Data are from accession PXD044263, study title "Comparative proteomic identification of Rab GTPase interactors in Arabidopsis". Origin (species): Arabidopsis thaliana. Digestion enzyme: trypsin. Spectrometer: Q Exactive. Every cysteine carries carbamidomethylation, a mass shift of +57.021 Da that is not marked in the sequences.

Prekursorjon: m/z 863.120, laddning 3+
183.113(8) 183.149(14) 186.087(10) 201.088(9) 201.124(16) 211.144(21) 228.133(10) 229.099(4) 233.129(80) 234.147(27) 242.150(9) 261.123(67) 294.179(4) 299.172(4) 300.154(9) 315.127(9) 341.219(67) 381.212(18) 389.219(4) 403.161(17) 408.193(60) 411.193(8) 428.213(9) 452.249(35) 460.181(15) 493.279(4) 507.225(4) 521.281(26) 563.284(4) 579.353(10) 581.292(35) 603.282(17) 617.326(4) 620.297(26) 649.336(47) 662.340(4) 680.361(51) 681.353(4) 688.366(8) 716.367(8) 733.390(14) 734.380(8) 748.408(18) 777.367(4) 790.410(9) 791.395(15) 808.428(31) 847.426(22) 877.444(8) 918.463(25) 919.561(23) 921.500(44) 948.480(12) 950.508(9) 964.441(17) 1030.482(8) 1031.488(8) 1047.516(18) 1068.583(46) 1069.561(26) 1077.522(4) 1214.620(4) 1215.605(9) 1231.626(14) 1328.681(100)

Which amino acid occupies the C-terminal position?
Lysine [K].

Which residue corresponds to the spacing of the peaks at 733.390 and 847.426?
The match is asparagine (N): gap 114.036, residue mass 114.043.

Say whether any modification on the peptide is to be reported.
No modification to report.

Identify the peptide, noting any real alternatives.
LSNYAALNAEVLPYFLQVEAFSK
Assignment confidence: 99%

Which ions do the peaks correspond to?
m/z 234.147: y2
m/z 381.212: y3
m/z 452.249: y4
m/z 581.292: y5
m/z 680.361: y6
m/z 808.428: y7
m/z 921.500: y8
m/z 1068.583: y9
m/z 1231.626: y10
m/z 1328.681: y11
m/z 201.124: b2
m/z 620.297: b6
m/z 733.390: b7
m/z 847.426: b8
m/z 918.463: b9
m/z 1047.516: b10
m/z 563.284: y5-H2O
m/z 662.340: y6-H2O
m/z 790.410: y7-H2O
m/z 791.395: y7-NH3
m/z 1214.620: y10-NH3
m/z 183.113: b2-H2O
m/z 603.282: b6-NH3
m/z 716.367: b7-NH3
m/z 1030.482: b10-NH3
m/z 183.149: LP-CO internal
m/z 186.087: NA internal
m/z 201.088: AE internal
m/z 211.144: LP internal
m/z 228.133: LN internal
m/z 233.129: PY-CO internal
m/z 242.150: LQ internal
m/z 261.123: PY internal
m/z 299.172: ALN internal
m/z 300.154: AEV internal
m/z 315.127: NAE internal
m/z 341.219: LQV internal
m/z 389.219: FLQ internal
m/z 408.193: PYF internal
m/z 428.213: LNAE internal
m/z 649.336: PYFLQ internal
m/z 1031.488: b10-NH3 iso1

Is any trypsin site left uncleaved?
Missed sites: 0.